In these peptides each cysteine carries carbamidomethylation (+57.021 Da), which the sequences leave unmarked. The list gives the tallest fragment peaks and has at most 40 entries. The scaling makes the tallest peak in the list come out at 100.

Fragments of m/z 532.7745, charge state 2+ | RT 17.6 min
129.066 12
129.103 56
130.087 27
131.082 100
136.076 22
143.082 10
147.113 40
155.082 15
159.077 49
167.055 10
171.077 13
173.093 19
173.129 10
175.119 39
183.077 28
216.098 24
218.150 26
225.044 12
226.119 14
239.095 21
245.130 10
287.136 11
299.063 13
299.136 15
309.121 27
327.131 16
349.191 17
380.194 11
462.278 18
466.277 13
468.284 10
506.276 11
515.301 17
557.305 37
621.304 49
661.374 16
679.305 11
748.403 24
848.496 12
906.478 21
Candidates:
1. SAGTSAQLMAK [0.99]
Modified residues: none | Calculated mass: 1063.5332 Da | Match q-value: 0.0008 | Observed mass: 1063.534 Da | Order not shown by the fragments: S1-A2, A6-Q7
Peak assignments:
129.066 12 internal AG
129.103 56 y(1)-H2O
130.087 27 y(1)-NH3
131.082 100 a(2)
136.076 22 ?
143.082 10 ?
147.113 40 y(1)
155.082 15 ?
159.077 49 b(2)
167.055 10 ?
171.077 13 ?
173.093 19 ?
173.129 10 ?
175.119 39 ?
183.077 28 ?
216.098 24 b(3)
218.150 26 y(2)
225.044 12 ?
226.119 14 ?
239.095 21 ?
245.130 10 internal LM
287.136 11 internal SAQ
299.063 13 ?
299.136 15 b(4)-H2O
309.121 27 ?
327.131 16 ?
349.191 17 y(3)
380.194 11 ?
462.278 18 y(4)
466.277 13 ?
468.284 10 ?
506.276 11 ?
515.301 17 ?
557.305 37 ?
621.304 49 ?
661.374 16 y(6)
679.305 11 ?
748.403 24 y(7)
848.496 12 ?
906.478 21 y(9)

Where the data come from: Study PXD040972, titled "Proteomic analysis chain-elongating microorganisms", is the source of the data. Sample details: organism: Clostridium kluyveri-dominated enrichment culture; material: cell pellet; medium: mineral medium. Proteins were subjected to digestion with trypsin. These are HCD spectra acquired on Q Exactive.